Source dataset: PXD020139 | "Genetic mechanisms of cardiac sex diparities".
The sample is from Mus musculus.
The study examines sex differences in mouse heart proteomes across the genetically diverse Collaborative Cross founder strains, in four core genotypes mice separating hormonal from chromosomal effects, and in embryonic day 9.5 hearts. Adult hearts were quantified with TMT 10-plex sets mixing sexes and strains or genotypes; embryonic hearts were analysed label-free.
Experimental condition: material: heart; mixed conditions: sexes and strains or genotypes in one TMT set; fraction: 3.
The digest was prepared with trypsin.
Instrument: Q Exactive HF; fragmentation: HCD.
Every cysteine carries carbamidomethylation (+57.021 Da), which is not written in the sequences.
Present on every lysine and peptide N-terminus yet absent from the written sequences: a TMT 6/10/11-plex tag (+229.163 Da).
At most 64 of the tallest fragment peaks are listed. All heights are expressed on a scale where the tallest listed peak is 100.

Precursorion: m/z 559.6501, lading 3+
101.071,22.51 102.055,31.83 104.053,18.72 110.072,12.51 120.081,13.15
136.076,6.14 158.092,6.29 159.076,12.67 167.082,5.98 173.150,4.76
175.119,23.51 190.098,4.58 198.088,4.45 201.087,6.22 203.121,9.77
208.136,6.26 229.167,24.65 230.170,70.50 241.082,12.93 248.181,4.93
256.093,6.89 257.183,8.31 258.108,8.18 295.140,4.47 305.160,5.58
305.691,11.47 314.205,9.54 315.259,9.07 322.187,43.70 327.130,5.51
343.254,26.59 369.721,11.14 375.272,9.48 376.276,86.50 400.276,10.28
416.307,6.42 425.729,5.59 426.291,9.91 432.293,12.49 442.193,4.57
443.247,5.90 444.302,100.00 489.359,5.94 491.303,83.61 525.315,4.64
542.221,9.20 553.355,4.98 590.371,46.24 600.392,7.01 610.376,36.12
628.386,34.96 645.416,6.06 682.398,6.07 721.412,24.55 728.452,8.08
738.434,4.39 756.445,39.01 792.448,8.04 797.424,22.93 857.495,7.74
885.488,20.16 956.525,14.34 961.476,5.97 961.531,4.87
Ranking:
1. LTPSQEAMVDK (0.99)
Modifications: only the fixed ones
Chemical formula: C67[13C]8H127N15[15N]2O23S
Calculated mass: 1675.9221 Da
Precursor error: +3.8 ppm
Protein's organism: Mus musculus
Explained peaks:
y1 376.276
y2 491.303
y3 590.371
y4 721.412
y5 792.448
b1 343.254
b2 444.302
b4 628.386
b5 756.445
b6 885.488
b7 956.525
b2-H2O 426.291
b4-H2O 610.376
b5-H2O 738.434
a1 315.259
a2 416.307
a4 600.392
a5 728.452
a6 857.495
internal EA 201.087
internal QE 258.108
internal PSQE 442.193
imm. Q 101.071
imm. E 102.055
imm. M 104.053
intact tag 230.170